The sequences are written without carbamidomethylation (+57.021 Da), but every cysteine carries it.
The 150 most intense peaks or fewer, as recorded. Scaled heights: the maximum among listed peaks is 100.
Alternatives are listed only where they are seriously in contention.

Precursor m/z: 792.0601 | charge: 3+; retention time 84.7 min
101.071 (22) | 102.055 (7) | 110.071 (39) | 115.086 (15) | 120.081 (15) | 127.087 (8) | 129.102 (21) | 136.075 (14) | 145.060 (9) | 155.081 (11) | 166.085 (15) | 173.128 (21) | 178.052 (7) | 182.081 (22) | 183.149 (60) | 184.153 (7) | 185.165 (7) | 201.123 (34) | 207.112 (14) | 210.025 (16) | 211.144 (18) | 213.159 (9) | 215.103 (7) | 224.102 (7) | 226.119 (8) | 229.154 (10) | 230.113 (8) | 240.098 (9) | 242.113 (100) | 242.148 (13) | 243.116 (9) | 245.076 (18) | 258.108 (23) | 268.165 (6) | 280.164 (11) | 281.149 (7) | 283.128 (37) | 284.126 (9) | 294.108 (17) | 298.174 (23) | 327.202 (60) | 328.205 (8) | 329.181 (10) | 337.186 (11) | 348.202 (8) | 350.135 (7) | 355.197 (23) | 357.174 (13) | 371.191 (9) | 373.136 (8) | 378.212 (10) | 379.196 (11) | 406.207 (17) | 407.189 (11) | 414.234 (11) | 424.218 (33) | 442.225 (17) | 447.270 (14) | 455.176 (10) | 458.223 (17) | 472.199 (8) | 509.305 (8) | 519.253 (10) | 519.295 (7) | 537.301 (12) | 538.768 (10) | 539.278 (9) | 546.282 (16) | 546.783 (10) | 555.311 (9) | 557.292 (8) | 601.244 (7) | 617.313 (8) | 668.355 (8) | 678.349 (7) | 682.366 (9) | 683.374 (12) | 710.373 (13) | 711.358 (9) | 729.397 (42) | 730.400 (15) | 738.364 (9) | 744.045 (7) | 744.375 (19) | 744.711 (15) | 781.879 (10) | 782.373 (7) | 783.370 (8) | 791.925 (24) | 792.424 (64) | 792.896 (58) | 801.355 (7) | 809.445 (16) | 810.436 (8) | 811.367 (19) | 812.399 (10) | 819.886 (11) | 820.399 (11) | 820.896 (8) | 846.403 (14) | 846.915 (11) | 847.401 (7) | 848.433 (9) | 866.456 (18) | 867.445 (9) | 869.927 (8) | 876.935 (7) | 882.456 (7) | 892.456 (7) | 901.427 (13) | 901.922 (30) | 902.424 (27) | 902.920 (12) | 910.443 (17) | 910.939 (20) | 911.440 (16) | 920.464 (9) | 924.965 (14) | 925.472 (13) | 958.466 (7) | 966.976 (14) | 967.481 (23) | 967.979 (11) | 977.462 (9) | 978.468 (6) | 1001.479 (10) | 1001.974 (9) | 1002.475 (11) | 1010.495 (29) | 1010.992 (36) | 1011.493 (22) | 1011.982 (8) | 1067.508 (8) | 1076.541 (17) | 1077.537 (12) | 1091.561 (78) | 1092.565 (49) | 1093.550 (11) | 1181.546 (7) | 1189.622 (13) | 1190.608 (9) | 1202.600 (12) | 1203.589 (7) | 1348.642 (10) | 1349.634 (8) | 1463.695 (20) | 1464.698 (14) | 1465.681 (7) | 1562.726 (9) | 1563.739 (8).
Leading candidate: SGPLSLQEVDEQPQHPLHVTY (confidence 99%)
Mods: none; Theoretical neutral mass: 2373.1601 Da; Mass error: -0.7 ppm; Backbone bonds with an ion: 15 of 20; Protein match: Phosphatidylethanolamine-binding protein 1 (PEBP1, P30086); Residues: 9-29; Organism: Homo sapiens
Ion assignments: b3+ (242.11) | y9+ (1091.56) | internal-PL-CO (183.15) | a4+ (327.20) | y9+ M+1 (1092.57) | y6+ (729.40) | immonium H (110.07) | y2+ (283.13) | y17++ M+1 (1010.99) | internal-LS (201.12) | b5-H2O+ (424.22) | y15-NH3++ (901.92) | y17++ (1010.50) | y15-NH3++ M+1 (902.42) | internal-QE (258.11) | y16++ M+1 (967.48) | internal-PLS (298.17) | b4+ (355.20) | immonium Q (101.07) | y1+ (182.08) | y17++ M+2 (1011.49) | internal-LS-CO (173.13) | y15++ M+1 (910.94) | y12+ (1463.70) | y19+++ M+1 (744.38) | y7+ (866.46) | internal-PL (211.14) | internal-DE (245.08) | y15++ (910.44) | b5+ (442.23) | internal-SLQE (458.22) | y15++ M+2 (911.44) | y9++ (546.28) | y6+ M+1 (730.40) | y19+++ M+2 (744.71) | y14++ (846.40) | y16++ (966.98) | immonium Y (136.08) | internal-PLHV (447.27) | y12+ M+1 (1464.70) | internal-PQHPLH (710.37) | y15-H2O++ (901.43) | internal-QEV (357.17) | internal-LQ (242.15) | b6-H2O+ (537.30) | y15-NH3++ M+2 (902.92) | y10-NH3+ (1202.60) | b7+ (683.37) | internal-GP (155.08) | y16++ M+2 (967.98) | y17-H2O++ M+2 (1002.48) | internal-PLS-H2O (280.16) | a5+ (414.23) | b4-H2O+ (337.19) | y9++ M+1 (546.78) | y4+ (519.25) | y17-H2O++ (1001.48) | internal-SLQ (329.18) | y11+ (1348.64) | y13++ (781.88) | b8+ (812.40) | b3+ M+1 (243.12) | y13+ (1562.73) | internal-QE-H2O (240.10) | b6+ (555.31) | b2+ (145.06) | y7-H2O+ (848.43) | y17-H2O++ M+1 (1001.97) | internal-LQE (371.19) | internal-QP (226.12) | internal-QE-CO (230.11) | a4+ M+1 (328.21) | internal-HPL (348.20) | internal-GP-CO (127.09) | internal-PLSLQE (668.36) | internal-QEVD (472.20) | y13+ M+1 (1563.74) | y11+ M+1 (1349.63) | internal-DEQ (373.14) | internal-VD (215.10) | immonium E (102.06) | y13++ M+1 (782.37) | y19+++ (744.05) | y16-NH3++ (958.47) | internal-PL-CO M+1 (184.15) | b3-H2O+ (224.10) | internal-GPL (268.17)

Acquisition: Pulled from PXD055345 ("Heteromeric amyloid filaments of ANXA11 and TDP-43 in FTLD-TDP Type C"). This one is from Homo sapiens. Recorded for this sample: material: prefrontal cortex, sarkosyl-insoluble filament extract; clinical group: FTLD-TDP type C; extract: sarkosyl-insoluble, chymotrypsin digest; fraction: 4. Digestion protease: chymotrypsin. MS2 spectra: HCD, acquired on Q Exactive Plus.